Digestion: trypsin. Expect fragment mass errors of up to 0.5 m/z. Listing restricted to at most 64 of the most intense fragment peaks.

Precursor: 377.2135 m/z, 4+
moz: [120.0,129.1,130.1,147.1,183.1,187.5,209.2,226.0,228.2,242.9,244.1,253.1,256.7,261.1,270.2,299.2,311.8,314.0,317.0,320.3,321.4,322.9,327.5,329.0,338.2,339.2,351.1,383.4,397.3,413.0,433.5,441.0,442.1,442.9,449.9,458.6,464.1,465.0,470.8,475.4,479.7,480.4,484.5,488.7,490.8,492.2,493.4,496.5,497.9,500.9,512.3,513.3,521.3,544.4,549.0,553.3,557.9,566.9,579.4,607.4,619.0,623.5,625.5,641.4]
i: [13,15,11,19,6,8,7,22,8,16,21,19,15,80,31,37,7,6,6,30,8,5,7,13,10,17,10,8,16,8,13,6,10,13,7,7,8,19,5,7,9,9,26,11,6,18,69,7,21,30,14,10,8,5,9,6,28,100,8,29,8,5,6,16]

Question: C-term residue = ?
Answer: K, that is, lysine.

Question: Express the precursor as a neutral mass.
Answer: Result 1504.825 Da; calc: (m/z − 1.00728) × 4.

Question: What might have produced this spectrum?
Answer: LRLEEKESFLNK (99%)

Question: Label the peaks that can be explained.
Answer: 120.0 immonium F, 129.1 y1-H2O+, 147.1 y1+, 244.1 y2-NH3+, 256.7 b4++, 261.1 y2+, 270.2 b2+, 383.4 b3+, 433.5 y7++, 449.9 b7++, 493.4 b8++, 497.9 y8++, 512.3 b4+, 521.3 y4+, 557.9 b9-H2O++, 566.9 b9++, 619.0 y10++, 641.4 b5+

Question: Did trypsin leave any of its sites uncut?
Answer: The count is 2, after R2 and K6.

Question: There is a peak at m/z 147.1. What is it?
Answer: The ion y1+ gives the peak at m/z 147.1; it corresponds to the last residue (K), charge 1+.